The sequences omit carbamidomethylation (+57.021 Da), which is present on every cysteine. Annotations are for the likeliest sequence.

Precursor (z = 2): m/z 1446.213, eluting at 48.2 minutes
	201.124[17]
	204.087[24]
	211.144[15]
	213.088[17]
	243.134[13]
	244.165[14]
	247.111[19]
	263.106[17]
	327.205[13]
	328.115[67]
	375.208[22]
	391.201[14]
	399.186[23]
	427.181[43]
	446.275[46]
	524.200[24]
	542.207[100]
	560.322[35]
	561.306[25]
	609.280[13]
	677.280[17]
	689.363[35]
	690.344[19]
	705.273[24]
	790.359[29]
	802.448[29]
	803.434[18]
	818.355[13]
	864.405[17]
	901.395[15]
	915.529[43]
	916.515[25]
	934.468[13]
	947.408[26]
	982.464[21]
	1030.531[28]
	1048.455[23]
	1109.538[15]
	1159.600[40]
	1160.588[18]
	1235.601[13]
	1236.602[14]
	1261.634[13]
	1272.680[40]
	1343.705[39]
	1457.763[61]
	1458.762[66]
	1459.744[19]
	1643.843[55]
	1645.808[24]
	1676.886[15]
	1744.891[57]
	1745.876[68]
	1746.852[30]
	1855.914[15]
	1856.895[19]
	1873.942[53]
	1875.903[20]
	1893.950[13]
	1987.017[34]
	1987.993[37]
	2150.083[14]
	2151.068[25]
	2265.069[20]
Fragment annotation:
y4 446.275
y5 560.322
y6 689.363
y7 802.448
y8 915.529
y10 1159.600
y11 1272.680
y12 1343.705
y13 1457.763
y14 1643.843
y15 1744.891
y16 1873.942
y17 1987.017
y18 2150.083
b2 201.124
y16-H2O 1855.914
y16-NH3 1856.895
int. PDD 328.115
int. VPDD 427.181
int. PDDVD 542.207
int. PDDVDY 705.273
y13 isotope 1458.762
Suggested sequence: TVPDDVDYLETWNALEDLLENGLTR, 0.90
Modified residues: none
Theoretical neutral mass: 2890.3872 Da
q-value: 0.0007
Observed mass: 2890.411 Da

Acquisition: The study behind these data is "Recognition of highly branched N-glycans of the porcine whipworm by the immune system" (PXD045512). The origin of the sample is Trichuris suis. The sample was digested using trypsin. What were the spectra measured on? Q Exactive.